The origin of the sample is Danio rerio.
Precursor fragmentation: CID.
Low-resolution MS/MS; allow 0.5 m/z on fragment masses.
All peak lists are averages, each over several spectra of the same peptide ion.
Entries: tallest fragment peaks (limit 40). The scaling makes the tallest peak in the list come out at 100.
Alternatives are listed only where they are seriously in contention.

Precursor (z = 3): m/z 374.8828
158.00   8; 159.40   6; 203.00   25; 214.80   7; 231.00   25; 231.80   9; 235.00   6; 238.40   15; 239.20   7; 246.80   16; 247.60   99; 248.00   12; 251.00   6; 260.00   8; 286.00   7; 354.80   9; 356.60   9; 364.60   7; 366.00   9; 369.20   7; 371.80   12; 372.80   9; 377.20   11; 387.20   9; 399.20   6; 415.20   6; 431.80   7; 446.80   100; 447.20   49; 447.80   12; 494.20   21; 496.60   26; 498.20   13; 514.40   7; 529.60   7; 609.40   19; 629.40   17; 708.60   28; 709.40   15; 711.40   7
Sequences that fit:
  MVAIVDPHIK: firm, 99%
Mods: none; Formula: C51H87N13O13S; Calculated mass: 1121.6267 Da; Share of listed intensity explained: 55%; Backbone bonds with an ion: 6 of 9
Peaks accounted for: 203.00 = a2, 231.00 = b2, 247.60 = y4++, 260.00 = y2, 354.80 = y6++ or b7-H2O++, 387.20 = a4, 415.20 = b4, 446.80 = y8++, 494.20 = y4, 496.60 = y9++, 514.40 = b5, 609.40 = y5, 629.40 = b6